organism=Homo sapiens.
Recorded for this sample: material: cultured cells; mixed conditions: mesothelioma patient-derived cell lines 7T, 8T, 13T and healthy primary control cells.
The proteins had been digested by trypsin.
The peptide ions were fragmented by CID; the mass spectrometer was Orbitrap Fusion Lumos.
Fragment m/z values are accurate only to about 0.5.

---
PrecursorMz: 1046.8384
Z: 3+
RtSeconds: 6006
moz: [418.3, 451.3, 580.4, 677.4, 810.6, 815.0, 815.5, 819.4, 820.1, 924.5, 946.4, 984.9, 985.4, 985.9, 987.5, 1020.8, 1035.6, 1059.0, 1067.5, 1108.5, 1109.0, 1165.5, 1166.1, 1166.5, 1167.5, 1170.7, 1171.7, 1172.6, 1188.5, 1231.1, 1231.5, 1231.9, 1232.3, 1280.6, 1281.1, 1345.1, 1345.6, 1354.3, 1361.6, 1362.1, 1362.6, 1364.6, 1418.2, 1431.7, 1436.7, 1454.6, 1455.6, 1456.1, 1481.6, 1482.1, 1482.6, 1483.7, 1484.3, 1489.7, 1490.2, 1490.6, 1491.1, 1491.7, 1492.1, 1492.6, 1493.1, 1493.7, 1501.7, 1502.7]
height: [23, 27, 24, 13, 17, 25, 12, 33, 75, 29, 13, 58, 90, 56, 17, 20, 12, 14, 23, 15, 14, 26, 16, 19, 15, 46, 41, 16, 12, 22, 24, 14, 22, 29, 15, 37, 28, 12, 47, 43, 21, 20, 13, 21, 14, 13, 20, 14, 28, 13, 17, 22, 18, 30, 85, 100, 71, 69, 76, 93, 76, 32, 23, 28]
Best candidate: [TMTpro]-IMQSSSEVGYDAMAGDFVNMVEK[TMTpro], carrying a sodium ion in place of a proton (+21.982 Da) at an undetermined site (probable, 90%)
Organism: Homo sapiens
Measured neutral mass: 3137.493 Da
Ion assignments: 984.9 [b16²⁺] | 1361.6 [y22²⁺] | 1170.7 [y7] | 1171.7 [y7 13C] | 1345.1 [b22²⁺] | 819.4 [y12²⁺] | 924.5 [y5] | 1280.6 [b21²⁺] | 451.3 [y1] | 580.4 [y2] | 1231.5 [y20²⁺] | 1501.7 [b11] | 418.3 [b1] | 1067.5 [b7] | 1483.7 [b11-H2O] | 1364.6 [y9] | 810.6 [y4] | 677.4 [b3] | 1188.5 [y19²⁺]